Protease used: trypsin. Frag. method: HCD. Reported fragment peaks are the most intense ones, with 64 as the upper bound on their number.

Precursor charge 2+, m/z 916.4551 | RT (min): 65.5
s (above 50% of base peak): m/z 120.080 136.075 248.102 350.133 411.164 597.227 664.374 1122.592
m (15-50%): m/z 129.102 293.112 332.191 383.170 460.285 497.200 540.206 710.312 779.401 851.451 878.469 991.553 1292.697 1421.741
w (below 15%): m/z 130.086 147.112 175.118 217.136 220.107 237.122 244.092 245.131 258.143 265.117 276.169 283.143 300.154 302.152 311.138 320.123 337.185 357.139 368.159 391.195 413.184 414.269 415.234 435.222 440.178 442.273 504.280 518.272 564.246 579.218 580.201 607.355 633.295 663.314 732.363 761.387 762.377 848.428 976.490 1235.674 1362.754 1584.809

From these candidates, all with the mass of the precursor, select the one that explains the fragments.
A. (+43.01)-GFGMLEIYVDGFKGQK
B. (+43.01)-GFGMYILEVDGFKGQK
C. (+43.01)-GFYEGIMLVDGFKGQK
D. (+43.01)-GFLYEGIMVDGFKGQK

Pick C, (+43.01)-GFYEGIMLVDGFKGQK.

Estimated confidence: 0.99
Identified fragments:
* 147.112 = y1
* 332.191 = y3
* 460.285 = y4
* 607.355 = y5
* 664.374 = y6
* 779.401 = y7
* 878.469 = y8
* 991.553 = y9
* 1122.592 = y10
* 1235.674 = y11
* 1292.697 = y12
* 1421.741 = y13
* 1584.809 = y14
* 248.102 = b2
* 411.164 = b3
* 540.206 = b4
* 597.227 = b5
* 710.312 = b6
* 129.102 = y1-H2O
* 130.086 = y1-NH3
* 258.143 = y2-NH3
* 442.273 = y4-H2O
* 761.387 = y7-H2O
* 762.377 = y7-NH3
* 579.218 = b5-H2O
* 220.107 = a2
* 383.170 = a3
* 217.136 = IM-CO internal
* 245.131 = IM internal
* 265.117 = YE-CO internal
* 276.169 = FK internal
* 283.143 = FY-CO internal
* 293.112 = YE internal
* 300.154 = EGI internal
* 302.152 = GIM internal
* 311.138 = FY internal
* 320.123 = DGF internal
* 350.133 = YEG internal
* 415.234 = GIML internal
* 440.178 = FYE internal
* 497.200 = FYEG internal
* 120.080 = immonium F
* 136.075 = immonium Y